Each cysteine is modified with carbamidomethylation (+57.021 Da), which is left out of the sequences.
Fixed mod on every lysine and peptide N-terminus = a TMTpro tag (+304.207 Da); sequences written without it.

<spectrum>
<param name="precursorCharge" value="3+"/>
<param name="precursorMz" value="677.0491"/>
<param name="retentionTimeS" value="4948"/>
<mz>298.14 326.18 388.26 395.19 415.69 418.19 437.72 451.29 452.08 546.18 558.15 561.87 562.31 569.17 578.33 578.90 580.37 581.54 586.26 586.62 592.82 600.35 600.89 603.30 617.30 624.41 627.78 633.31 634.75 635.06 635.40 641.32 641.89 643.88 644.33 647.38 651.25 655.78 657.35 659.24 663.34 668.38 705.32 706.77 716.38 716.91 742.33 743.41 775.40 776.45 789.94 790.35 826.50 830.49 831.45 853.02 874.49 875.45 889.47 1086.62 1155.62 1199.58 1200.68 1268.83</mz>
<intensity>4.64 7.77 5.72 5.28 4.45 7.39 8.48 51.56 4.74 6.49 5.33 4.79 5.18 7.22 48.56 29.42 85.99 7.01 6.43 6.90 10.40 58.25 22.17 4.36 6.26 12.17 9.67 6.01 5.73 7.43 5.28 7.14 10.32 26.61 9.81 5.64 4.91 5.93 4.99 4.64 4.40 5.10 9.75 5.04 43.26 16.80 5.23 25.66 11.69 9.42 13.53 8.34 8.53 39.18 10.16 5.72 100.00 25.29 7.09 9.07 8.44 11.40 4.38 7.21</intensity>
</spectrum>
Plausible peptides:
  VLEEVPDISYEK - 0.99
Mods: only the fixed ones | Chemical formula: C80[13C]14H151N15[15N]4O29 | Precursor error: -1.1 ppm | Intensity explained: 65% | Cleavages seen: 7 of 11 | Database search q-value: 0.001 | From protein: AAA ATPase forming ring-shaped complexes (arc, A0A291Q4L0) | Position in protein: 222-233 | Taxon: Streptomyces formicae | Cleavage: one end was not made by the enzyme
Identified fragments:
y1 451.29
y2 580.37
y3 743.41
y4 830.49
y4^2 415.69
y7 1155.62
y7^2 578.33
y8^2 627.78
b4 775.40
b5 874.49
b5^2 437.72
b7 1086.62
b8 1199.58
b8^2 600.35
b9^2 643.88
b11^2 789.94
y2-H2O 562.31
b10-H2O^2 716.38
y2 13C 581.54
y4 13C 831.45
b5 13C 875.45
b8 13C 1200.68

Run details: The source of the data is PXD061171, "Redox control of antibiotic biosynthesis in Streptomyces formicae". The sample analysed here came from Streptomyces formicae. Enzymatic digestion was performed using trypsin. How were the spectra acquired? On Orbitrap Eclipse, using CID. Fragment m/z values are accurate only to about 0.5.